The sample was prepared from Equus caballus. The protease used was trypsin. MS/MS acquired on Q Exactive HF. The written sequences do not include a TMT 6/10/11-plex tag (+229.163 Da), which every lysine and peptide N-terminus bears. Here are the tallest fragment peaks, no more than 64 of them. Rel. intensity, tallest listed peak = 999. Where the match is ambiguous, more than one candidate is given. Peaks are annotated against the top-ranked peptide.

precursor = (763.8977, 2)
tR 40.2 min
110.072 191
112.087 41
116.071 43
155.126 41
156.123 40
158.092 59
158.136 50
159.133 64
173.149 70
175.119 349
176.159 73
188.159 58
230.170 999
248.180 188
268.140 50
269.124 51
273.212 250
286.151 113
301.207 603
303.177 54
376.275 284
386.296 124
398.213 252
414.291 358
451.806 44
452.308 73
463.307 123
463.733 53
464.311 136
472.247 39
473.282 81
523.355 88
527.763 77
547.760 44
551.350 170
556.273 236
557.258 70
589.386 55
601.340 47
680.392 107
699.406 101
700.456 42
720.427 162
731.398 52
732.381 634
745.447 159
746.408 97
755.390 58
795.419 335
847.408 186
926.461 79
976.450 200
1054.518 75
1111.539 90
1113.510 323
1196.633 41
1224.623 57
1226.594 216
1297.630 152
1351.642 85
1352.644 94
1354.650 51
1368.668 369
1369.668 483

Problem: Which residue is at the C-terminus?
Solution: It is arginine (R).

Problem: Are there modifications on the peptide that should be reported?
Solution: Nope.

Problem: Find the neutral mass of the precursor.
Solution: A neutral mass of 1525.781 Da follows from (m/z − 1.00728) × 2.

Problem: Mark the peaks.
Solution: 175.12 is y1 +R | 303.18 is y2 +Q | 473.28 is y4 +GL | 601.34 is y5 +Q | 732.38 is y6 +M | 847.41 is y7 +D | 976.45 is y8 +E | 1113.51 is y9 +H | 557.26 is y9(2+) | 1226.59 is y10 +L | 301.21 is b1 +A | 414.29 is b2 +L | 551.35 is b3 +H | 680.39 is b4 +E | 795.42 is b5 +D | 398.21 is b5(2+) | 926.46 is b6 +M | 463.73 is b6(2+) | 1054.52 is b7 +Q | 527.76 is b7(2+) | 1111.54 is b8 +G | 556.27 is b8(2+) | 1224.62 is b9 +L | 158.09 is y1-17 | 286.15 is y2-17 | 547.76 is b8-17(2+) | 273.21 is a1 | 386.30 is a2 | 523.36 is a3 | 1196.63 is a9 | 755.39 is parent-17(2+) | 110.07 is immonium H | 112.09 is immonium R-17 | 230.17 is intact tag

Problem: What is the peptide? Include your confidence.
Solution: ALHEDMQGLQR [very high, 99%]

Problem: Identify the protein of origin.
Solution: Smoothelin like 2 (SMTNL2, A0A3Q2H2M7), residues 30 to 40.

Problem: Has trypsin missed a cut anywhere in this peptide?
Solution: No.

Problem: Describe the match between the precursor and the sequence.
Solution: That is an error of -4.3 ppm, since the calculated m/z is 763.9010.